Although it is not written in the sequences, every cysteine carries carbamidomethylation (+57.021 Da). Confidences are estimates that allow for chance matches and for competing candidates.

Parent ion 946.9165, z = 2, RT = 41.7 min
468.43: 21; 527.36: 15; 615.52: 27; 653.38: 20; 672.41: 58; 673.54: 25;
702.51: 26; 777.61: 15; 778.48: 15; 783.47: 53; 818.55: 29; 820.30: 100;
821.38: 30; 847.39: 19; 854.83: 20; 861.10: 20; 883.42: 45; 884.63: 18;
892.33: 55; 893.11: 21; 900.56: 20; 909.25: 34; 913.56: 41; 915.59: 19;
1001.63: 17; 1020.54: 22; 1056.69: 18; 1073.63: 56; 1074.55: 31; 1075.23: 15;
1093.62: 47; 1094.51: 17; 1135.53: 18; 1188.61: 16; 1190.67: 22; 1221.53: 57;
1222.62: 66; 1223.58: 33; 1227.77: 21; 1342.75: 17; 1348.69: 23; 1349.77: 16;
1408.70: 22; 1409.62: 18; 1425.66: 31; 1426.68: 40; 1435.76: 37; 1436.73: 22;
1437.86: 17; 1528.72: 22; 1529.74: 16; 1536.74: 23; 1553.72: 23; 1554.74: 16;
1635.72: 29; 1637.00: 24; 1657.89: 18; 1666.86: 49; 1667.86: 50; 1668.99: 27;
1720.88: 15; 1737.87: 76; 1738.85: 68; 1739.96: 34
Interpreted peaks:
- b7, 820.30
- b15, 1737.87
- b15 isotope, 1738.85
- y6, 672.41
- b10, 1221.53
- y9, 1073.63
- b14 isotope, 1667.86
- b14, 1666.86
- b9, 1093.62
- y8, 913.56
- y12, 1435.76
- y9 isotope, 1074.55
- b12, 1425.66
- b7 isotope, 821.38
- y14, 1635.72
- y14²⁺, 818.55
- y5, 615.52
- y6 isotope, 673.54
- b13, 1553.72
- y11, 1348.69
- b13-NH3, 1536.74
- y12 isotope, 1436.73
- b12-NH3, 1408.70
- y4, 468.43
- b12-NH3 isotope, 1409.62
- b9 isotope, 1094.51
- y10, 1188.61
- b13 isotope, 1554.74
- y11 isotope, 1349.77
- b13²⁺, 777.61
- b15-NH3, 1720.88
- b5-H2O, 527.36
Proposed peptide: KEAESCDCLQGFQIAH
How sure: very strong, 99%
Modifications: only the fixed ones | Elemental formula: C78H121N23O28S2 | Theoretical neutral mass: 1891.8193 Da | Error: -0.4 ppm | Matched intensity: 57% | Peptide ends: one end was not made by the enzyme

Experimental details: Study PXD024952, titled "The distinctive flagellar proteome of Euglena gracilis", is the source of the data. The sample was obtained from Euglena gracilis. Sample conditions: strain: Z1; medium: Hutner's medium; material: flagellar fraction. The peptides result from digestion with trypsin. Acquisition: CID on LTQ Orbitrap Velos. The fragment scans are low resolution (about ±0.5 m/z).